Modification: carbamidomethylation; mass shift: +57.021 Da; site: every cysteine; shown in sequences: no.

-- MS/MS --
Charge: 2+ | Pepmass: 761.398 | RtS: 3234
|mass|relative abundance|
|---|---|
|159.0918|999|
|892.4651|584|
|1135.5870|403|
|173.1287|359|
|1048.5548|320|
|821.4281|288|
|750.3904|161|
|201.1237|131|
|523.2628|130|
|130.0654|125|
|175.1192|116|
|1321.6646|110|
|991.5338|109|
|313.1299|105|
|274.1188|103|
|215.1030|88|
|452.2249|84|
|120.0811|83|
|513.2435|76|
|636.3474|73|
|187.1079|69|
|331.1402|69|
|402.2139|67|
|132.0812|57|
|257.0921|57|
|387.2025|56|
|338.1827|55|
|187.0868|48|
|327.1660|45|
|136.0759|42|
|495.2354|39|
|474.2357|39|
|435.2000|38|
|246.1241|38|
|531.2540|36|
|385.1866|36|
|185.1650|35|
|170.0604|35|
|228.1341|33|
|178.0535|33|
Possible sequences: {"SIWSGVAANLANYR": "99%"}
Modifications: none; Chemical formula: C68H104N20O20; Monoisotopic mass: 1520.7736 Da; Share of listed intensity explained: 85%; Backbone bonds with an ion: 12 of 13; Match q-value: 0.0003; Observed mass: 1520.781 Da; Stretches of unproven order: S1-I2
Ions assigned: {"y1": 175.1192, "y2": 338.1827, "y3": 452.2249, "y4": 523.2628, "y5": 636.3474, "y6": 750.3904, "y7": 821.4281, "y8": 892.4651, "y9": 991.5338, "y10": 1048.5548, "y11": 1135.5870, "y12": 1321.6646, "b2": 201.1237, "b3": 387.2025, "b4": 474.2357, "b5": 531.2540, "y3-NH3": 435.2000, "b5-H2O": 513.2435, "a2": 173.1287, "internal-NL": 228.1341, "internal-WS-CO": 246.1241, "internal-WS": 274.1188, "internal-WSG-H2O": 313.1299, "internal-WSG": 331.1402, "immonium Y": 136.0759, "immonium W": 159.0918}

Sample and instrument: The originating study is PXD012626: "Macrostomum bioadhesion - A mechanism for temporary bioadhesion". Sample organism: Macrostomum lignano. Sample details: strain: DV1; material: tail tissue; extract: deglycosylated. The digesting enzyme was trypsin. Acquired on Q Exactive with HCD.